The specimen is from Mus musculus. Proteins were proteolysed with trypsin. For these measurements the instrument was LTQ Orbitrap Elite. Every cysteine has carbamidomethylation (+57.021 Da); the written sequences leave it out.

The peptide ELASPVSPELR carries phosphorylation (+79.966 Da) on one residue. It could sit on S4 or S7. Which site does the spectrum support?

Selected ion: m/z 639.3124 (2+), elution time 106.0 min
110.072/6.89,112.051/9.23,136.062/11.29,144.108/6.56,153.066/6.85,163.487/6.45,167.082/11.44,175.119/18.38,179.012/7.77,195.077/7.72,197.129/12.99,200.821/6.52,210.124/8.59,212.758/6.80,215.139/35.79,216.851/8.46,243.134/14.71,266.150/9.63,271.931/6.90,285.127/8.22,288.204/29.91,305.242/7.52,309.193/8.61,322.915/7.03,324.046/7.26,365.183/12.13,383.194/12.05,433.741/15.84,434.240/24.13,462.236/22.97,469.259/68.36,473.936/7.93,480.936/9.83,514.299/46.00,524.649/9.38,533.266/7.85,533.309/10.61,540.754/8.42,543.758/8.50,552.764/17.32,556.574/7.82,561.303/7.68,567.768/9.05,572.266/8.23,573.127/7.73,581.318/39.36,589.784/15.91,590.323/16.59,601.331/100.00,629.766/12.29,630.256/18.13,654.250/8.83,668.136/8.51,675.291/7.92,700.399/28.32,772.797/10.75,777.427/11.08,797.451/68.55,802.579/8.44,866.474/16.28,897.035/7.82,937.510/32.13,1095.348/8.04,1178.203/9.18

The modification is placed on S4, which gives ELAS(ph)PVSPELR. y5 at 601.331, y6 at 700.399 and y7 at 797.451 can be matched with the modification on S4, but not with it on S7.

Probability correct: 0.99
Fragment ions:
601.33,y5
797.45,y7
469.26,y9-H3PO4++
514.30,y4
215.14,a2
937.51,y9-H3PO4
288.20,y2
700.40,y6
175.12,y1
590.32,precursor-H3PO4++
866.47,y8-H3PO4
433.74,y8-H3PO4++
243.13,b2
197.13,internal-PV
383.19,b4-H3PO4